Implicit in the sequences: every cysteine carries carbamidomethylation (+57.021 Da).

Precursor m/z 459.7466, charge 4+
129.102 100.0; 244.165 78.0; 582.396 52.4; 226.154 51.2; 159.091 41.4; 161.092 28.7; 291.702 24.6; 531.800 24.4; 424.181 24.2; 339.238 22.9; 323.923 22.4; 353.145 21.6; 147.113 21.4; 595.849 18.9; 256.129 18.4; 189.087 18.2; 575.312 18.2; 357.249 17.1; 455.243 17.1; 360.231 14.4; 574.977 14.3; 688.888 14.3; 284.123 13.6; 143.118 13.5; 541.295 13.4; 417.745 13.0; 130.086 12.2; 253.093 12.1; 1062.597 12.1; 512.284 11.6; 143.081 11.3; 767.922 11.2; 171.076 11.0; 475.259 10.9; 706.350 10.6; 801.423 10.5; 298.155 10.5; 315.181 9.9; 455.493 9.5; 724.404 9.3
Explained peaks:
147.113 y1
244.165 y2
357.249 y3
582.396 y5
291.702 y5(2+)
360.231 y6(2+)
417.745 y7(2+)
475.259 y8(2+)
1062.597 y9
531.800 y9(2+)
595.849 y10(2+)
688.888 y11(2+)
724.404 y12(2+)
767.922 y13(2+)
512.284 y13(3+)
541.295 y14(3+)
574.977 y15(3+)
129.102 y1-18
130.086 y1-17
226.154 y2-18
339.238 y3-18
284.123 b3-18
455.243 parent-18(4+)
455.493 parent-17(4+)
161.092 internal-TS-28
171.076 internal-TS-18
189.087 internal-TS
253.093 internal-DH
315.181 internal-WK
159.091 imm(W)
575.312 y15(3+) iso1
Peptide: (+42.01)-ATSSAWKLDDHPKLPK
Match probability: 99%
PTMs: acetylation on the N-terminus
Monoisotopic mass: 1834.9577 Da
Matched intensity: 84%
Protein: 2,3-bisphosphoglycerate-independent phosphoglycerate mutase 1 (PGM1, O04499)
Organism: Arabidopsis thaliana
Precursor neutral mass: 1834.957 Da

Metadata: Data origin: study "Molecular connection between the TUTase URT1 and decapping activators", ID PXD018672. Sample: Arabidopsis thaliana.